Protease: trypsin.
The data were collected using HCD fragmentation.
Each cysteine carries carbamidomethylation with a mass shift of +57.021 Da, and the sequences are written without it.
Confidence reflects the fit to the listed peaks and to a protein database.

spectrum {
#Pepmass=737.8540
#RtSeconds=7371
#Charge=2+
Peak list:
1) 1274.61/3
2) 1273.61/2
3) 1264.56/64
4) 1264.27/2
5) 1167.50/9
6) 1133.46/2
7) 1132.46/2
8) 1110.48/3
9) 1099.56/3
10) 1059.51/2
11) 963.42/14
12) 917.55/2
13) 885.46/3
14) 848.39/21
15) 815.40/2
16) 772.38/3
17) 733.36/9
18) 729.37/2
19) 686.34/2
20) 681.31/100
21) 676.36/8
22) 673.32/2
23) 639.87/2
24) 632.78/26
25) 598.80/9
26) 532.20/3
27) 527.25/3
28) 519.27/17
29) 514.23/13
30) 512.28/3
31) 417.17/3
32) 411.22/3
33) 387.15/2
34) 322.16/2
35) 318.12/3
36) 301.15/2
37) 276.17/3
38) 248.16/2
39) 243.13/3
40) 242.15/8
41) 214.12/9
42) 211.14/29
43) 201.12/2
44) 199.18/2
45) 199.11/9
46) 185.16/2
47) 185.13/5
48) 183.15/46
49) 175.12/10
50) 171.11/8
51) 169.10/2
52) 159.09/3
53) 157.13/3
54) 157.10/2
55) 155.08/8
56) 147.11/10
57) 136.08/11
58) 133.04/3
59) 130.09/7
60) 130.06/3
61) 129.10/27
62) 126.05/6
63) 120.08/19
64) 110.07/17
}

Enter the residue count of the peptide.
Residues: 13.

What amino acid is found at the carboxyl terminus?
R, arginine.

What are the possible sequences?
LPPGFN[+0.9840]DVDALCR - confident, 99%

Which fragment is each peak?
- 175.12: y1
- 519.27: y4
- 733.36: y6
- 848.39: y7
- 963.42: y8
- 1110.48: y9
- 1167.50: y10
- 1264.56: y11
- 632.78: y11^2
- 681.31: y12^2
- 211.14: b2
- 512.28: b5
- 318.12: y2-NH3
- 183.15: a2
- 155.08: internal PG
- 157.13: internal AL-CO
- 185.13: internal AL
- 514.23: internal PPGFN[+0.9840]
- 532.20: internal PGFN[+0.9840]D
- 120.08: immonium F
- 133.04: immonium C(cam)

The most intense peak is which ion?
The ion at m/z 681.31 is y12^2, corresponding to the last 12 residues (PPGFNDVDALCR), charge 2+.

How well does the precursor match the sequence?
The deviation from the calculated m/z of 737.8534 is +0.8 ppm.

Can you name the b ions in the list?
b2 and b5.